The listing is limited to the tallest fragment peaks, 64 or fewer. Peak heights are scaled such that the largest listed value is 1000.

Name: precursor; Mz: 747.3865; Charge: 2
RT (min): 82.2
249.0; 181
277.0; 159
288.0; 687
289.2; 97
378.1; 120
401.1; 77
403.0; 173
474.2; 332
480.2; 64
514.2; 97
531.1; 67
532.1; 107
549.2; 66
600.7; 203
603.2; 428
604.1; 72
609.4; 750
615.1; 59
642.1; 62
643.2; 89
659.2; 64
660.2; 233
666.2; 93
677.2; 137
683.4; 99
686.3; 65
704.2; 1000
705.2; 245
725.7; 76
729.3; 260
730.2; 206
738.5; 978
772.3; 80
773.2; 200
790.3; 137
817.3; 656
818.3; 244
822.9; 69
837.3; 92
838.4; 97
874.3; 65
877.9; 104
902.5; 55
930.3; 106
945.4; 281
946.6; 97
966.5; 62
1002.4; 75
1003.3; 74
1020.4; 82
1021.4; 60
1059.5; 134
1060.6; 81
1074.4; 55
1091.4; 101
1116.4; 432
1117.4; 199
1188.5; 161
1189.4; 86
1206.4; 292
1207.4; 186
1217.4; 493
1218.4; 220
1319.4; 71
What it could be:
1. YLTGNQLTEADIR, 99%
Molecular formula: C64H104N18O23
Calculated monoisotopic mass: 1492.7522 Da
Cleavages seen: 11 of 12
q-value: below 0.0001
Neutral mass: 1492.758 Da
Fragment assignments: 288.0 (y2 +IR); 403.0 (y3 +D); 474.2 (y4 +A); 603.2 (y5 +E); 704.2 (y6 +T); 817.3 (y7 +L); 945.4 (y8 +Q); 1059.5 (y9 +N); 1116.4 (y10 +G); 1217.4 (y11 +T); 609.4 (y11^2+); 277.0 (b2 +YL); 378.1 (b3 +T); 549.2 (b5 +GN); 677.2 (b6 +Q); 790.3 (b7 +L); 1020.4 (b9 +TE); 1091.4 (b10 +A); 1206.4 (b11 +D); 1319.4 (b12 +I); 686.3 (y6-H2O); 531.1 (b5-H2O); 532.1 (b5-NH3); 659.2 (b6-H2O); 660.2 (b6-NH3); 772.3 (b7-H2O); 773.2 (b7-NH3); 874.3 (b8-NH3); 1002.4 (b9-H2O); 1074.4 (b10-NH3); 1188.5 (b11-H2O); 249.0 (a2); 738.5 (precursor-H2O^2+); 604.1 (y5 isotope); 705.2 (y6 isotope); 818.3 (y7 isotope); 946.6 (y8 isotope); 1021.4 (b9 isotope); 1060.6 (y9 isotope); 1117.4 (y10 isotope); 1207.4 (b11 isotope); 1218.4 (y11 isotope)

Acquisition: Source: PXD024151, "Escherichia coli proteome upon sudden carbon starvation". Source species: Escherichia coli. Sample conditions: material: cells. For digestion, trypsin was used. Spectra were acquired by CID fragmentation; the instrument was LTQ Orbitrap Elite. Fragments were measured at unit resolution, so match them within 0.5 m/z.